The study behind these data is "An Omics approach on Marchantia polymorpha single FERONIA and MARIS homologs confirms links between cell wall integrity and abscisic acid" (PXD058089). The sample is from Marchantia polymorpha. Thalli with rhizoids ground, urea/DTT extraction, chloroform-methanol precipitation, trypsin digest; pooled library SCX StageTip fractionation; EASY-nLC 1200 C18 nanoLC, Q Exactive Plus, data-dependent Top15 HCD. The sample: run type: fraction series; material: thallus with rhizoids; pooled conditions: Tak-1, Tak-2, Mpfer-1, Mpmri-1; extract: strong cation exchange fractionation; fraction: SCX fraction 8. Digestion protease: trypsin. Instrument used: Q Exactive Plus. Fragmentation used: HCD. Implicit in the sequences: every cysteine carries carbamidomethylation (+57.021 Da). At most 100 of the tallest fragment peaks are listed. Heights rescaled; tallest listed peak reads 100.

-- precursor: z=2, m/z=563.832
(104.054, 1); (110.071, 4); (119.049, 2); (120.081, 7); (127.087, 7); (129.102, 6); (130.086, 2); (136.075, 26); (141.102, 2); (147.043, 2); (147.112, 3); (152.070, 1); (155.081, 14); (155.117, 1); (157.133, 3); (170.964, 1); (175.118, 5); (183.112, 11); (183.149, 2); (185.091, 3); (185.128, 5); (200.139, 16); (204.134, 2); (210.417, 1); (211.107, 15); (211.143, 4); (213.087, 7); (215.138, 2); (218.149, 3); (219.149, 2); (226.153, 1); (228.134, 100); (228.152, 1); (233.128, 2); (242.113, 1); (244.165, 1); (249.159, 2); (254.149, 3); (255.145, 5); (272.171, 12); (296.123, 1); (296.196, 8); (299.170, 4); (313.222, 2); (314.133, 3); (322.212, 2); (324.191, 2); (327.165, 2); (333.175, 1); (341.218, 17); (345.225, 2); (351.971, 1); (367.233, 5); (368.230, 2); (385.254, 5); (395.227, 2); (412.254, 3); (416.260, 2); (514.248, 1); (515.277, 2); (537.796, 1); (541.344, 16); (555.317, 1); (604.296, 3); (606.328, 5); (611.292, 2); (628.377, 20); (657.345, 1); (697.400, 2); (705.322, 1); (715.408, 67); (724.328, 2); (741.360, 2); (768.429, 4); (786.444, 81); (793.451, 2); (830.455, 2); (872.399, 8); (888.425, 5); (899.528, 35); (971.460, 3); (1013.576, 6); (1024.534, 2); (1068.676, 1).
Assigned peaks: 157.133 [int IA-CO], 175.118 [y_1], 183.149 [int LP-CO], 185.128 [int IA], 200.139 [a_2], 211.107 [b_2-NH3], 211.143 [int LP], 228.134 [b_2], 255.145 [y_2-NH3], 272.171 [y_2], 299.170 [int NIA], 313.222 [a_3], 324.191 [b_3-NH3], 341.218 [b_3], 367.233 [int GVLP], 368.230 [y_3-NH3], 385.254 [y_3], 395.227 [b_4-NH3], 412.254 [b_4], 541.344 [y_5], 555.317 [parent-NH3++], 628.377 [y_6], 697.400 [y_7-H2O], 715.408 [y_7], 768.429 [y_8-H2O], 786.444 [y_8], 899.528 [y_9], 1013.576 [y_10]
Peptide call: LNIASSGVLPR (99%)
Modified residues: none; Measured neutral mass: 1125.649 Da; Stretches of unproven order: G7-V8